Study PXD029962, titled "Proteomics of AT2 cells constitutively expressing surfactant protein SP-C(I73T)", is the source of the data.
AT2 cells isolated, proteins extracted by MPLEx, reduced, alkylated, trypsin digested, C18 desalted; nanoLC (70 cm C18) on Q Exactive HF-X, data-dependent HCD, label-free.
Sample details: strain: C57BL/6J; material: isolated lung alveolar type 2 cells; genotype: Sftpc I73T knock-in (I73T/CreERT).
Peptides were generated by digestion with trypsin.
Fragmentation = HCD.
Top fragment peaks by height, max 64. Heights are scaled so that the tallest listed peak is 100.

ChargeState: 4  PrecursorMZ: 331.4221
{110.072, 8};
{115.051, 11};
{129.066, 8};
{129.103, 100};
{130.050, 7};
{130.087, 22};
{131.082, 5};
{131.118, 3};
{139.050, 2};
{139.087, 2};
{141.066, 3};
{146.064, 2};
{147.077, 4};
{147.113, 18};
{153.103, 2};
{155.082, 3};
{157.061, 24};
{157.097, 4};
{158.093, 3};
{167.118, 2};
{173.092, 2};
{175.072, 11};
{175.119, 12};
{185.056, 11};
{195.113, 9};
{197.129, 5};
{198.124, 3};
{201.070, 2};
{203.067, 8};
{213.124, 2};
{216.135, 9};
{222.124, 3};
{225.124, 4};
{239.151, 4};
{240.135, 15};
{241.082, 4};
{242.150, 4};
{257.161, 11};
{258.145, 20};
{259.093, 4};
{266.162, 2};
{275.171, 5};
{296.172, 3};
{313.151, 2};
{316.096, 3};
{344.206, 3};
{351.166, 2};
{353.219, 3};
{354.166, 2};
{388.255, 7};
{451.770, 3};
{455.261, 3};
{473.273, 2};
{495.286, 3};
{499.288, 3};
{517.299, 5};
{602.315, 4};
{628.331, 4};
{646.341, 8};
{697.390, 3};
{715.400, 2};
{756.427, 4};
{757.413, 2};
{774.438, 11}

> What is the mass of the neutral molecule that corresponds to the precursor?
1321.659 Da [(m/z − 1.00728) × 4].

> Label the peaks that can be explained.
129.10 = y(1)-H2O | 130.09 = y(1)-NH3 | 258.15 = y(2)-NH3 | 147.11 = y(1) | 774.44 = y(6) | 257.16 = y(2)-H2O | 646.34 = y(5) | 388.26 = y(3) | 517.30 = y(4) | 275.17 = y(2) | 628.33 = y(5)-H2O | 756.43 = y(6)-H2O | 495.29 = y(8)²⁺ | 316.10 = b(3)-H2O | 451.77 = y(7)²⁺ | 499.29 = y(4)-H2O | 473.27 = internal-SKKE | 201.07 = b(2)-H2O | 757.41 = y(6)-NH3

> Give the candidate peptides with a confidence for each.
MSDSKKEELQK
Conf.: almost certain
Alternatives: nothing close

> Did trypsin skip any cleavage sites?
Yes, 2; the enzyme did not cut after K5 and K6.

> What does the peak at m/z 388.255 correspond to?
The peak at m/z 388.255 is assigned to y(3), which represents the last 3 residues (LQK), charge 1+.

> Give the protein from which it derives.
Endoplasmic reticulum resident protein 29 (Erp29, P57759), residues 234 to 244.

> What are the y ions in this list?
y1, y2, y3, y4, y5, y6, y7 and y8.